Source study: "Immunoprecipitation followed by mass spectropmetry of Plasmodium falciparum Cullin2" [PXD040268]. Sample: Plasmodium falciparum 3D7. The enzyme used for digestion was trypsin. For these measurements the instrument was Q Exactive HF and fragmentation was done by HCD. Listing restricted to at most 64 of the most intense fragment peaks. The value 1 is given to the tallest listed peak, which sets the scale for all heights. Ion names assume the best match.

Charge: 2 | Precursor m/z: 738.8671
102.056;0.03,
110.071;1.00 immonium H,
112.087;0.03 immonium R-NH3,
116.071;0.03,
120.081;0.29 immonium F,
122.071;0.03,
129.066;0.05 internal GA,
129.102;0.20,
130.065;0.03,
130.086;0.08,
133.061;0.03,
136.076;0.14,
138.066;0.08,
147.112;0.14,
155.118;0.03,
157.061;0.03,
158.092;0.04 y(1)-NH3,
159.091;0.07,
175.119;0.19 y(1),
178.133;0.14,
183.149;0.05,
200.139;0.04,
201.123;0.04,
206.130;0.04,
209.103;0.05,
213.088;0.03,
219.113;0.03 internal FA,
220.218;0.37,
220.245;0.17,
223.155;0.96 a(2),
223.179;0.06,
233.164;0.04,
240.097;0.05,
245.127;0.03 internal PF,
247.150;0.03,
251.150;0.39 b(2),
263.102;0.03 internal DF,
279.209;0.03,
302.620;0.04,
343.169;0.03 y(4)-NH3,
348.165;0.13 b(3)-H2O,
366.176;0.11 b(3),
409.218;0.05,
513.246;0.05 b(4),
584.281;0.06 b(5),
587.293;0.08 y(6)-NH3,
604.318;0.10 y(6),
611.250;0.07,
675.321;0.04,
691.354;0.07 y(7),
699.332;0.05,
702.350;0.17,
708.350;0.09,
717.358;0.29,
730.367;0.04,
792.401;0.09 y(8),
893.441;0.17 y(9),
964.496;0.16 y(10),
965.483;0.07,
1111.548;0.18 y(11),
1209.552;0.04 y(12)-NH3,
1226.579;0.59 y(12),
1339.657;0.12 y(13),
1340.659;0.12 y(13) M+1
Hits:
#1 HIDFATTSPFGGAR, 99%
Calculated monoisotopic mass: 1475.7157 Da
Mass error: +2.7 ppm
Explained intensity: 64%
Bonds covered: 9 of 13
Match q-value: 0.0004
Protein match: 40S ribosomal protein S9, putative (PF3D7_0520000, Q8I3R0)
Location: 155-168
Organism: Plasmodium falciparum
Measured neutral mass: 1475.720 Da
Residues the ladder does not order: P9-A13